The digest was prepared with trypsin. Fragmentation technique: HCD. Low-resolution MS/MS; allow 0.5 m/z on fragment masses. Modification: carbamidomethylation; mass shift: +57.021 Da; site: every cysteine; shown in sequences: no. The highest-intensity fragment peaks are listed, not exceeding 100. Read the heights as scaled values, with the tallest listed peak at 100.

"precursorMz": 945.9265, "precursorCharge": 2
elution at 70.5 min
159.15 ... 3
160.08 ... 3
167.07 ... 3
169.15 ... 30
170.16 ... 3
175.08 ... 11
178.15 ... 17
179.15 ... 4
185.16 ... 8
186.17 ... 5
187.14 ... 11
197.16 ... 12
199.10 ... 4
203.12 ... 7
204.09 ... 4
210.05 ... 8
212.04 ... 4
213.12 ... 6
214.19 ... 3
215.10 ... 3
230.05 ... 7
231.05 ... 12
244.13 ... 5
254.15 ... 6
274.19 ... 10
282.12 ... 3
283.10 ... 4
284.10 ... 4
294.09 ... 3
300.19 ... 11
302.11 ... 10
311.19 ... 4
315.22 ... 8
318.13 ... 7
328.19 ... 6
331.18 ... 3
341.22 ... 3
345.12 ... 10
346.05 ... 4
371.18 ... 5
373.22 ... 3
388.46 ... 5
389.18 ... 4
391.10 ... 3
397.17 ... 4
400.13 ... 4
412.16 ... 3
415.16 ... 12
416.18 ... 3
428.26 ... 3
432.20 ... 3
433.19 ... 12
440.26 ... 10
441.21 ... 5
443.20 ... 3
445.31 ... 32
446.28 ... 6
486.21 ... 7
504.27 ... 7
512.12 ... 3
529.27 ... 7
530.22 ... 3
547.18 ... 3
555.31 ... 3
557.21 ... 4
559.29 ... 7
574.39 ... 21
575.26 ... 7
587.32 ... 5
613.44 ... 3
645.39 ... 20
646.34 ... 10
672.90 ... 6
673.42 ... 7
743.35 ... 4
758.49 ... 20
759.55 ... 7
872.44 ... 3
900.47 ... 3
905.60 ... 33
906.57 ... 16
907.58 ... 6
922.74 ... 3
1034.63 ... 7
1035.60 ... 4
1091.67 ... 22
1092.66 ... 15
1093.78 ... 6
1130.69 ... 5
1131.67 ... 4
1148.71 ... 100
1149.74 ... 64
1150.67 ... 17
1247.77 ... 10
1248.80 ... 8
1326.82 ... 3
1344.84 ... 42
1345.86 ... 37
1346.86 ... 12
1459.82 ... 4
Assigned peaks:
mz,ion
175.08,y1
274.19,y2
331.18,y3
388.46,y4
445.31,y5
574.39,y6
645.39,y7
758.49,y8
905.60,y9
1034.63,y10
1091.67,y11
1148.71,y12
1247.77,y13
1344.84,y14
672.90,y14^2
1459.82,y15
345.12,b3
432.20,b4
547.18,b5
743.35,b7
1130.69,y12-18
1326.82,y14-18
529.27,b5-18
446.28,y5+i
530.22,b5-18+i
575.26,y6+i
646.34,y7+i
759.55,y8+i
906.57,y9+i
1035.60,y10+i
1092.66,y11+i
1149.74,y12+i
1248.80,y13+i
1345.86,y14+i
Suggested sequence: [Carbamyl]-ADDSDPVGGEFLAEGGGVR 0.60
Precursor neutral mass: 1889.838 Da